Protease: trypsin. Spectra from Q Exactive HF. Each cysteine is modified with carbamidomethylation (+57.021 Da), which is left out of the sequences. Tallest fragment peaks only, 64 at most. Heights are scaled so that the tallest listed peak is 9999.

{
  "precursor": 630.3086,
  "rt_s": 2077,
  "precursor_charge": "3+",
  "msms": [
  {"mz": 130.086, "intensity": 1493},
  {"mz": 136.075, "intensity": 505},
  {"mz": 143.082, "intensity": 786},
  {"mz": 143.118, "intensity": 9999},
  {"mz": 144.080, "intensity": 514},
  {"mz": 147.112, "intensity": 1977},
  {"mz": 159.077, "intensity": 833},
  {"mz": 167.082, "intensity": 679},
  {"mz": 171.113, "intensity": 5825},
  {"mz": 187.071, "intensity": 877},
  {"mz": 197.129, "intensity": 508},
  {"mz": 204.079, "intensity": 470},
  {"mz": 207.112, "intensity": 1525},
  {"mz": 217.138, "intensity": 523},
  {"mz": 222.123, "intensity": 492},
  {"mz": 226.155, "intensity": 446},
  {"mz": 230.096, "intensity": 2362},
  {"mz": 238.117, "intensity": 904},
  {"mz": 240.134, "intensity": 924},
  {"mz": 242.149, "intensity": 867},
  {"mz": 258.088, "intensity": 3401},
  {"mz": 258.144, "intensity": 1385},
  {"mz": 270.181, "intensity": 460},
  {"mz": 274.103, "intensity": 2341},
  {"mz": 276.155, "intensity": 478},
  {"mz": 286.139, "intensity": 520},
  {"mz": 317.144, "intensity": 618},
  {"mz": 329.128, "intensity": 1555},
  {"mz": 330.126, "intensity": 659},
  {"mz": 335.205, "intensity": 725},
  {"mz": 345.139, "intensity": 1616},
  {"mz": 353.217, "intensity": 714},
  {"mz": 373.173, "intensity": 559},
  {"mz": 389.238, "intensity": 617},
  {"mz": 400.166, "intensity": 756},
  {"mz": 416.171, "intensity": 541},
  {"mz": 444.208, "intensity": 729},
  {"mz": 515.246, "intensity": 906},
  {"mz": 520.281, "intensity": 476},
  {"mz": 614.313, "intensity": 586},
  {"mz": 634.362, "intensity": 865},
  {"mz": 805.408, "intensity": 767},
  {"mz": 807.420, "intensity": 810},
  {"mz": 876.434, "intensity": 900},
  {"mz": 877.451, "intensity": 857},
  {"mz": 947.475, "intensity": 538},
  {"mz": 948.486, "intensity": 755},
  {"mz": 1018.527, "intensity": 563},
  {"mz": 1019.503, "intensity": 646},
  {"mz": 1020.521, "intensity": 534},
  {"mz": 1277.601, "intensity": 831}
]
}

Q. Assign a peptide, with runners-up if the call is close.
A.
1) AVASDAVPCAAAGDIMLEK: 99%

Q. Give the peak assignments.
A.
130.086,y1-17
143.082,internal-AA
143.118,a2
147.112,y1
159.077,internal-AS
171.113,b2
187.071,internal-DA
197.129,internal-VP
230.096,internal-PC-28
242.149,b3
258.088,internal-PC
258.144,y2-18
274.103,internal-ASD
276.155,y2
286.139,internal-DAV
329.128,internal-PCA
345.139,internal-ASDA
373.173,internal-VASD
389.238,y3
400.166,internal-PCAA
444.208,b5
515.246,b6
520.281,y4
614.313,b7
805.408,y7
876.434,y8
947.475,y9
1018.527,y10

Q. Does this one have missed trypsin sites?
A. No.

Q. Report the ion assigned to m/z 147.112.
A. m/z 147.112 = y1; the last residue (K), charge 1+.